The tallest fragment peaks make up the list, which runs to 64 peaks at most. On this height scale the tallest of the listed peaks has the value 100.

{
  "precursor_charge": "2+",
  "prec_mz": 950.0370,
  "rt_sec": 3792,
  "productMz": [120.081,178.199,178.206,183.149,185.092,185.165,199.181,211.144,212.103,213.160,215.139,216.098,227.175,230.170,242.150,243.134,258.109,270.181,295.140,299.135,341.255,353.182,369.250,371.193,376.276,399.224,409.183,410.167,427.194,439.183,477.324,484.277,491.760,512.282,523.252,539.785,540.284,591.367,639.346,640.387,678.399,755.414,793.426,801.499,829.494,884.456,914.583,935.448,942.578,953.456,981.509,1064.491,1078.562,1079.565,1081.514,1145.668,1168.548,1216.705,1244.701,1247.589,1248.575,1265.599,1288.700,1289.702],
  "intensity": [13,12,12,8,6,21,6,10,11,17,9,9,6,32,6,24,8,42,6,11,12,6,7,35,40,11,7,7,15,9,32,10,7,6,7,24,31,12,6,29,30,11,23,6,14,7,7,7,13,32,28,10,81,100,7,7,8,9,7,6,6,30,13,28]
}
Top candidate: VIGVLEPLPPEDYTK[TMT6plex] - 99%
Chemical formula: C86[13C]4H144N17[15N]O26
Error: -0.5 ppm
Matched intensity: 51%
Taxon: Mus musculus
Measured neutral mass: 1898.059 Da
Order taken from the database: V1-I2, L5-E6, P7-L8
Peak identities:
m/z 1079.565: y7 isotope
m/z 1078.562: y7
m/z 270.181: b3
m/z 376.276: y1
m/z 230.170: whole tag
m/z 477.324: y2
m/z 540.284: y7^2 isotope
m/z 640.387: y3
m/z 981.509: y6
m/z 539.785: y7^2
m/z 185.165: a2
m/z 213.160: b2
m/z 1288.700: y9
m/z 341.255: a4
m/z 399.224: internal GVLE
m/z 755.414: y4
m/z 439.183: internal PPED
m/z 884.456: y5
m/z 369.250: b4

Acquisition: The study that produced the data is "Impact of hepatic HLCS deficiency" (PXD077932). Sample organism: Mus musculus. Liver lysed in 8 M urea/TEAB, digested with LysC and trypsin, TMT 10-plex labelled, basic pH reverse-phase fractionation into 24 fractions, each run 2 h on Easy nLC 1200 with Orbitrap Fusion Lumos, HCD MS2. Digestion was done with trypsin. Run on Orbitrap Fusion Lumos, fragmented with HCD.